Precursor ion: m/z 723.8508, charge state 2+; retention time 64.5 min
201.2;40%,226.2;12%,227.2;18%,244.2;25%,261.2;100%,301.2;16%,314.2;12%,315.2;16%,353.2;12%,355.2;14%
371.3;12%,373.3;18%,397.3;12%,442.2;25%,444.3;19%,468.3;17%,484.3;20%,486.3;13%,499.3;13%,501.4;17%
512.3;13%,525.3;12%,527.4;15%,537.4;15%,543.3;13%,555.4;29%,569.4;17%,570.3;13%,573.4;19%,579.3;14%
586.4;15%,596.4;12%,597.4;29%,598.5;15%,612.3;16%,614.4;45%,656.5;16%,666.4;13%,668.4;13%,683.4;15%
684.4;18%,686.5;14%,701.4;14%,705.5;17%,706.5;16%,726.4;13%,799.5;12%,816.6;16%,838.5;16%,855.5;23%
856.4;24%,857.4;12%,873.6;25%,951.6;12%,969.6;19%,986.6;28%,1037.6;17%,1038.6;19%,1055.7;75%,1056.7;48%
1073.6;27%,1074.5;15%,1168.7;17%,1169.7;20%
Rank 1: AENEGLSDGLSLIE (prob. 99%)
Calculated mass: 1445.6886 Da; Explained intensity: 55%; Precursor neutral mass: 1445.687 Da; Peptide ends: one end was not made by the enzyme; Stretches of unproven order: A1-E2, I13-E14
Ions assigned: 201.2 b(2) | 261.2 y(2) | 315.2 b(3) | 444.3 b(4) | 484.3 b(5)-17 | 501.4 b(5) | 586.4 a(6) | 596.4 b(6)-18 | 597.4 b(6)-17 | 598.5 b(6)-17 iso1 | 614.4 b(6) | 683.4 b(7)-18 | 684.4 b(7)-17 | 701.4 b(7) | 799.5 b(8)-17 | 816.6 b(8) | 855.5 b(9)-18 | 856.4 b(9)-17 | 857.4 b(9)-17 iso1 | 873.6 b(9) | 986.6 b(10) | 1055.7 b(11)-18 | 1056.7 b(11)-18 iso1 | 1073.6 b(11) | 1074.5 b(11) iso1 | 1168.7 b(12)-18 | 1169.7 b(12)-17

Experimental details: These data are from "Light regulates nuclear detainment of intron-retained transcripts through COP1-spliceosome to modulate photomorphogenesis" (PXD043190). Biological source: Arabidopsis thaliana. Conditions of this sample: genotype: DCS4 overexpression (Flag tag); treatment: immunoprecipitation bait DCS4 (Flag tag). Enzymatic digestion was performed using trypsin. Instrument: Orbitrap Fusion (fragmentation by HCD). Fragment masses are of low resolution, good to about 0.5 m/z.